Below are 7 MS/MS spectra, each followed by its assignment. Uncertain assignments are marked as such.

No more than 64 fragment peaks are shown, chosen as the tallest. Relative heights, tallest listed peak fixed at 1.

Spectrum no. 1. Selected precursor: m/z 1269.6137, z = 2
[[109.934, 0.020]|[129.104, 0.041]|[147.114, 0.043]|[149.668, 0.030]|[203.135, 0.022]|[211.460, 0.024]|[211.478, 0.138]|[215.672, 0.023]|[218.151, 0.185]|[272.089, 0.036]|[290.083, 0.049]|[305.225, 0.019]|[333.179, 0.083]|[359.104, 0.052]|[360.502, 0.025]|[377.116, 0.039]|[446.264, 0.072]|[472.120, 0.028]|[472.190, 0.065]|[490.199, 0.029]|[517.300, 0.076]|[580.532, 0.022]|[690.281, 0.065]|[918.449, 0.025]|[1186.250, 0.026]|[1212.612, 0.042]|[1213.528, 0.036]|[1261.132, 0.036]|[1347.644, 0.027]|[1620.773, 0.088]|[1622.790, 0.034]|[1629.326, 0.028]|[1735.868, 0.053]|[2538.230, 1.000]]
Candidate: DC(+71.04)SIAEINPLVVTGDGNVMALDAK, carrying a sodium ion in place of a proton (+21.982 Da) at an undetermined site (confidence 40%)
Identified fragments:
[[109.934, 0.020] "?"|[129.104, 0.041] "y(1)-H2O"|[147.114, 0.043] "y(1)"|[149.668, 0.030] "?"|[203.135, 0.022] "?"|[211.460, 0.024] "?"|[211.478, 0.138] "?"|[215.672, 0.023] "?"|[218.151, 0.185] "y(2)"|[272.089, 0.036] "?"|[290.083, 0.049] "b(2)"|[305.225, 0.019] "?"|[333.179, 0.083] "y(3)"|[359.104, 0.052] "b(3)-H2O"|[360.502, 0.025] "?"|[377.116, 0.039] "b(3)"|[446.264, 0.072] "y(4)"|[472.120, 0.028] "?"|[472.190, 0.065] "b(4)-H2O"|[490.199, 0.029] "b(4)"|[517.300, 0.076] "y(5)"|[580.532, 0.022] "?"|[690.281, 0.065] "b(6)"|[918.449, 0.025] "?"|[1186.250, 0.026] "?"|[1212.612, 0.042] "?"|[1213.528, 0.036] "?"|[1261.132, 0.036] "?"|[1347.644, 0.027] "?"|[1620.773, 0.088] "b(15)"|[1622.790, 0.034] "?"|[1629.326, 0.028] "?"|[1735.868, 0.053] "y(17)"|[2538.230, 1.000] "parent"]

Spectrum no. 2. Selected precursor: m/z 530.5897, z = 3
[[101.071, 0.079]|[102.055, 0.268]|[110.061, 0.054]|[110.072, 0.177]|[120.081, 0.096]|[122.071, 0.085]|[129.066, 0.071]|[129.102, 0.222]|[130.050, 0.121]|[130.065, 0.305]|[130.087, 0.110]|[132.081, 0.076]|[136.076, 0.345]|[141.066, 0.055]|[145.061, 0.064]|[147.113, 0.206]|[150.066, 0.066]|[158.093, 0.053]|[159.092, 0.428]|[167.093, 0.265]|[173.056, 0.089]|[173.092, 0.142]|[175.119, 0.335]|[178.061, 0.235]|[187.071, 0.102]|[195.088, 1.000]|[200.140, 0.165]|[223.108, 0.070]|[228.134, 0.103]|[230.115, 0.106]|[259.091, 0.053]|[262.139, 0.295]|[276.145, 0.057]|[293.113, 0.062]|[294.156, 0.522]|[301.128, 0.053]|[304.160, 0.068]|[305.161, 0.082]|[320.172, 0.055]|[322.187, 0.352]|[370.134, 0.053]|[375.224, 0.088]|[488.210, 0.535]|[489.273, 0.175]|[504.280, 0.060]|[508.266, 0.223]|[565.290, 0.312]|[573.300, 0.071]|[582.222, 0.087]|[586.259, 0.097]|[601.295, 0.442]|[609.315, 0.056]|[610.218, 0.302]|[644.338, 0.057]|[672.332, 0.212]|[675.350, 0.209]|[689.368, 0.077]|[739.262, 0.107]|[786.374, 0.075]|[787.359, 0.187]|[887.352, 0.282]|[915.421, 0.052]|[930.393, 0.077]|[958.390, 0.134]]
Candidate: DRSEIAN(+0.98)QWNLDK (confidence 95%)
Theoretical neutral mass: 1588.7481 Da | Share of listed intensity explained: 34% | Backbone bonds with an ion: 9 of 12 | Order taken from the database: D1-E4
Identified fragments:
[[101.071, 0.079] "imm. Q"|[102.055, 0.268] "imm. E"|[110.061, 0.054] "?"|[110.072, 0.177] "?"|[120.081, 0.096] "?"|[122.071, 0.085] "?"|[129.066, 0.071] "?"|[129.102, 0.222] "y(1)-H2O"|[130.050, 0.121] "?"|[130.065, 0.305] "?"|[130.087, 0.110] "y(1)-NH3"|[132.081, 0.076] "?"|[136.076, 0.345] "?"|[141.066, 0.055] "?"|[145.061, 0.064] "?"|[147.113, 0.206] "y(1)"|[150.066, 0.066] "?"|[158.093, 0.053] "?"|[159.092, 0.428] "imm. W"|[167.093, 0.265] "?"|[173.056, 0.089] "?"|[173.092, 0.142] "?"|[175.119, 0.335] "?"|[178.061, 0.235] "?"|[187.071, 0.102] "?"|[195.088, 1.000] "?"|[200.140, 0.165] "?"|[223.108, 0.070] "?"|[228.134, 0.103] "?"|[230.115, 0.106] "?"|[259.091, 0.053] "?"|[262.139, 0.295] "y(2)"|[276.145, 0.057] "?"|[293.113, 0.062] "?"|[294.156, 0.522] "?"|[301.128, 0.053] "?"|[304.160, 0.068] "?"|[305.161, 0.082] "?"|[320.172, 0.055] "?"|[322.187, 0.352] "?"|[370.134, 0.053] "?"|[375.224, 0.088] "y(3)"|[488.210, 0.535] "b(4)"|[489.273, 0.175] "y(4)"|[504.280, 0.060] "?"|[508.266, 0.223] "?"|[565.290, 0.312] "?"|[573.300, 0.071] "a(5)"|[582.222, 0.087] "?"|[586.259, 0.097] "?"|[601.295, 0.442] "b(5)"|[609.315, 0.056] "?"|[610.218, 0.302] "?"|[644.338, 0.057] "a(6)"|[672.332, 0.212] "b(6)"|[675.350, 0.209] "y(5)"|[689.368, 0.077] "?"|[739.262, 0.107] "?"|[786.374, 0.075] "y(6)-NH3"|[787.359, 0.187] "b(7)"|[887.352, 0.282] "?"|[915.421, 0.052] "b(8)"|[930.393, 0.077] "?"|[958.390, 0.134] "?"]

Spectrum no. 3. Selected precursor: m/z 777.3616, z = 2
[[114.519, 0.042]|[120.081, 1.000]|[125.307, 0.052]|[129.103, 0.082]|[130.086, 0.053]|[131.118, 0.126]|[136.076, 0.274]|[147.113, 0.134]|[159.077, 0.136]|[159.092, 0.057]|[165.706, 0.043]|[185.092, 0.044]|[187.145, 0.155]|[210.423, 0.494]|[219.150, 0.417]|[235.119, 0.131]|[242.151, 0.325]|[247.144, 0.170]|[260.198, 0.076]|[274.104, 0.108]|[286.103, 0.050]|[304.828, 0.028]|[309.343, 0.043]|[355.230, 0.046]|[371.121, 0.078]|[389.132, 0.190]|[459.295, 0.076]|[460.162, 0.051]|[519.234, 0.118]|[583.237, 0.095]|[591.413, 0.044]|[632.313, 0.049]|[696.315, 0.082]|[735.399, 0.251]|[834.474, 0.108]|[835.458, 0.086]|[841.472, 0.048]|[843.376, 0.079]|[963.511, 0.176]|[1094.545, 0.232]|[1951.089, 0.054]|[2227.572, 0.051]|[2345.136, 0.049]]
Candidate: TGN(+0.98)DAMEVFEQALK (confidence 99%)
Theoretical neutral mass: 1552.7079 Da | Share of listed intensity explained: 56% | Backbone bonds with an ion: 10 of 13 | Order taken from the database: T1-G2, F9-E10, Q11-A12
Identified fragments:
[[114.519, 0.042] "?"|[120.081, 1.000] "imm. F"|[125.307, 0.052] "?"|[129.103, 0.082] "y(1)-H2O"|[130.086, 0.053] "y(1)-NH3"|[131.118, 0.126] "?"|[136.076, 0.274] "?"|[147.113, 0.134] "y(1)"|[159.077, 0.136] "b(2)"|[159.092, 0.057] "?"|[165.706, 0.043] "?"|[185.092, 0.044] "?"|[187.145, 0.155] "?"|[210.423, 0.494] "?"|[219.150, 0.417] "VF-CO internal"|[235.119, 0.131] "?"|[242.151, 0.325] "?"|[247.144, 0.170] "VF internal"|[260.198, 0.076] "y(2)"|[274.104, 0.108] "b(3)"|[286.103, 0.050] "?"|[304.828, 0.028] "?"|[309.343, 0.043] "?"|[355.230, 0.046] "?"|[371.121, 0.078] "b(4)-H2O"|[389.132, 0.190] "b(4)"|[459.295, 0.076] "y(4)"|[460.162, 0.051] "b(5)"|[519.234, 0.118] "?"|[583.237, 0.095] "?"|[591.413, 0.044] "?"|[632.313, 0.049] "?"|[696.315, 0.082] "?"|[735.399, 0.251] "y(6)"|[834.474, 0.108] "y(7)"|[835.458, 0.086] "?"|[841.472, 0.048] "?"|[843.376, 0.079] "?"|[963.511, 0.176] "y(8)"|[1094.545, 0.232] "y(9)"|[1951.089, 0.054] "?"|[2227.572, 0.051] "?"|[2345.136, 0.049] "?"]

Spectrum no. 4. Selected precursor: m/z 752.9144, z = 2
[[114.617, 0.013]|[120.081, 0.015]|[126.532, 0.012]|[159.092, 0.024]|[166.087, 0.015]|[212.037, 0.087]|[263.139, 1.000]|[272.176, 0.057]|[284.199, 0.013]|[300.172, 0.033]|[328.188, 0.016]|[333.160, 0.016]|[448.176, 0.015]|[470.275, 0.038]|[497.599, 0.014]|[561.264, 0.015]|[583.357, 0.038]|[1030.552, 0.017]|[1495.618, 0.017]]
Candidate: WIVALFGQDVIPF (confidence 99%)
Theoretical neutral mass: 1503.8126 Da | Share of listed intensity explained: 87% | Backbone bonds with an ion: 6 of 12 | Order taken from the database: W1-I2, V3-A4, F6-D9, V10-I11
Identified fragments:
[[114.617, 0.013] "?"|[120.081, 0.015] "imm. F"|[126.532, 0.012] "?"|[159.092, 0.024] "imm. W"|[166.087, 0.015] "y(1)"|[212.037, 0.087] "?"|[263.139, 1.000] "y(2)"|[272.176, 0.057] "a(2)"|[284.199, 0.013] "IVA internal"|[300.172, 0.033] "b(2)"|[328.188, 0.016] "DVI internal"|[333.160, 0.016] "?"|[448.176, 0.015] "?"|[470.275, 0.038] "b(4)"|[497.599, 0.014] "?"|[561.264, 0.015] "?"|[583.357, 0.038] "b(5)"|[1030.552, 0.017] "b(9)"|[1495.618, 0.017] "?"]

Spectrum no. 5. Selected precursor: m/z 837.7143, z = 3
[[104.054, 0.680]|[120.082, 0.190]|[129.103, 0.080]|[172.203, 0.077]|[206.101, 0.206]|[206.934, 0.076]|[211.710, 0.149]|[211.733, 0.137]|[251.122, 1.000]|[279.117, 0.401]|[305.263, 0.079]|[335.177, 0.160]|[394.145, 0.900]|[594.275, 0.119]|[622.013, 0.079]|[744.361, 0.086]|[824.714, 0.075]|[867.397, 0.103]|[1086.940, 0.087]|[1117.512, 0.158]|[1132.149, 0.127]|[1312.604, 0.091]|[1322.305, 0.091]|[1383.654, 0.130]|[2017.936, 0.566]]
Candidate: MFDVGIAEQHAATMAAAMAMQGMK (confidence 90%)
Theoretical neutral mass: 2510.1248 Da | Share of listed intensity explained: 69% | Backbone bonds with an ion: 8 of 23 | Order taken from the database: M1-F2, V4-H10, A12-A16, A17-A19, M20-Q21, M23-K24
Identified fragments:
[[104.054, 0.680] "imm. M"|[120.082, 0.190] "imm. F"|[129.103, 0.080] "y(1)-H2O"|[172.203, 0.077] "?"|[206.101, 0.206] "?"|[206.934, 0.076] "?"|[211.710, 0.149] "?"|[211.733, 0.137] "?"|[251.122, 1.000] "a(2)"|[279.117, 0.401] "b(2)"|[305.263, 0.079] "?"|[335.177, 0.160] "y(3)"|[394.145, 0.900] "b(3)"|[594.275, 0.119] "y(5)"|[622.013, 0.079] "?"|[744.361, 0.086] "?"|[824.714, 0.075] "?"|[867.397, 0.103] "y(8)"|[1086.940, 0.087] "?"|[1117.512, 0.158] "b(22)++"|[1132.149, 0.127] "?"|[1312.604, 0.091] "y(13)"|[1322.305, 0.091] "?"|[1383.654, 0.130] "y(14)"|[2017.936, 0.566] "?"]

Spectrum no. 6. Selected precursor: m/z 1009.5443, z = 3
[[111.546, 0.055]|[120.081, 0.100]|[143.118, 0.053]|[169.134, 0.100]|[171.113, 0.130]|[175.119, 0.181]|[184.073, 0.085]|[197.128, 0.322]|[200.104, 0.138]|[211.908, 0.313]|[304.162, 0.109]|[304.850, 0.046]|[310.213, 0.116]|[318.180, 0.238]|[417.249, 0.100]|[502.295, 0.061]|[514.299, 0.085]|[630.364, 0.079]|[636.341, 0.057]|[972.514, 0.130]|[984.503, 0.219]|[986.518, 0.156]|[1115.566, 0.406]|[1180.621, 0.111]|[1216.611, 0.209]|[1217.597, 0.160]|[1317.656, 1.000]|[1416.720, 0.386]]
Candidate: GIAQAANTTGVPVIFGIVTTENIEQAIE(+14.02)R (confidence 30%)
Identified fragments:
[[111.546, 0.055] "?"|[120.081, 0.100] "imm. F"|[143.118, 0.053] "a(2)"|[169.134, 0.100] "VP-CO internal"|[171.113, 0.130] "b(2)"|[175.119, 0.181] "y(1)"|[184.073, 0.085] "?"|[197.128, 0.322] "VP internal"|[200.104, 0.138] "AQ internal"|[211.908, 0.313] "?"|[304.162, 0.109] "?"|[304.850, 0.046] "?"|[310.213, 0.116] "PVI internal"|[318.180, 0.238] "y(2)"|[417.249, 0.100] "VIFG internal"|[502.295, 0.061] "y(4)"|[514.299, 0.085] "PVIFG internal"|[630.364, 0.079] "y(5)"|[636.341, 0.057] "?"|[972.514, 0.130] "?"|[984.503, 0.219] "b(11)"|[986.518, 0.156] "y(8)"|[1115.566, 0.406] "y(9)"|[1180.621, 0.111] "b(13)"|[1216.611, 0.209] "y(10)"|[1217.597, 0.160] "?"|[1317.656, 1.000] "y(11)"|[1416.720, 0.386] "y(12)"]

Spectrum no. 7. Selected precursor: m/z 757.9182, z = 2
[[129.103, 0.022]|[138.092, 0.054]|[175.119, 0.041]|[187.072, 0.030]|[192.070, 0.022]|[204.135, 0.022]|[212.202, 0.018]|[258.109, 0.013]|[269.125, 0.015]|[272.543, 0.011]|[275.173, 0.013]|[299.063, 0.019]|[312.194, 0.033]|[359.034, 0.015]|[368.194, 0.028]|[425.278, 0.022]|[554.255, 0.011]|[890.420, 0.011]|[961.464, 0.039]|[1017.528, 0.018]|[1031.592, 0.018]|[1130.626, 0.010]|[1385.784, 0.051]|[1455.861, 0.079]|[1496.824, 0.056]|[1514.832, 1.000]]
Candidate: unassigned

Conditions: Biological source: Bacillus subtilis subsp. subtilis str. 168. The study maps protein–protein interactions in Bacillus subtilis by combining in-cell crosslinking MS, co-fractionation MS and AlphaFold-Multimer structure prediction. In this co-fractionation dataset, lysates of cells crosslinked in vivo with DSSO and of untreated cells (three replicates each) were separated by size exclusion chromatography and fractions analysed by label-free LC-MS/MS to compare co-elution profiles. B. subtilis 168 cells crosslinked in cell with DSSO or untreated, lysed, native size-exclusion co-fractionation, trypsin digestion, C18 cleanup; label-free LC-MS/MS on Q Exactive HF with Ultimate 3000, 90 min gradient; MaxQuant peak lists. Protein cleavage by trypsin.